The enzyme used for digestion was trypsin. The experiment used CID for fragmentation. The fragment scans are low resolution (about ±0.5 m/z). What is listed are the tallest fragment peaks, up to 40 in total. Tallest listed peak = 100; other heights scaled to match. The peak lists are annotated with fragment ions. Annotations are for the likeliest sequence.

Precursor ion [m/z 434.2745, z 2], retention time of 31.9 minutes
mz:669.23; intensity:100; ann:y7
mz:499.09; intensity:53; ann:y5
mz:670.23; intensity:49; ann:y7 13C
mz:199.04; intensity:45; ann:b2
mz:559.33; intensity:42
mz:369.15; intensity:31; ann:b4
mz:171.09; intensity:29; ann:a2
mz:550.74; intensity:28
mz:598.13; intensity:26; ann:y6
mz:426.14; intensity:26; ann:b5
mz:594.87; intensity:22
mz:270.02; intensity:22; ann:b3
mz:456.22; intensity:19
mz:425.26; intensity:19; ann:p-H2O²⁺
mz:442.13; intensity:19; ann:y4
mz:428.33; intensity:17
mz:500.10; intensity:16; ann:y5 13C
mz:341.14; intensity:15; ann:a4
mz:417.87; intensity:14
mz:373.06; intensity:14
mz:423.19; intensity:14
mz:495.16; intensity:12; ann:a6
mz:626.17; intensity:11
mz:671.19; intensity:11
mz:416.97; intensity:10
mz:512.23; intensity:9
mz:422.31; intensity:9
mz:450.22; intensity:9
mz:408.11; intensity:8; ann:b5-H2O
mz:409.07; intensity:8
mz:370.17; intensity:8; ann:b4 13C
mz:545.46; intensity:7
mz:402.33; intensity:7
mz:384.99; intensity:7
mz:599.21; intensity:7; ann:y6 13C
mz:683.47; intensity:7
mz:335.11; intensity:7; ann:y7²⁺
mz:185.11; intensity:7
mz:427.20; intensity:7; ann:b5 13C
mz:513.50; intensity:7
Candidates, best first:
#1 VVAVGPGLR	99%
Modified residues: none | Theoretical neutral mass: 866.5338 Da | Error: +0.8 ppm | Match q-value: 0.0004 | Precursor neutral mass: 866.534 Da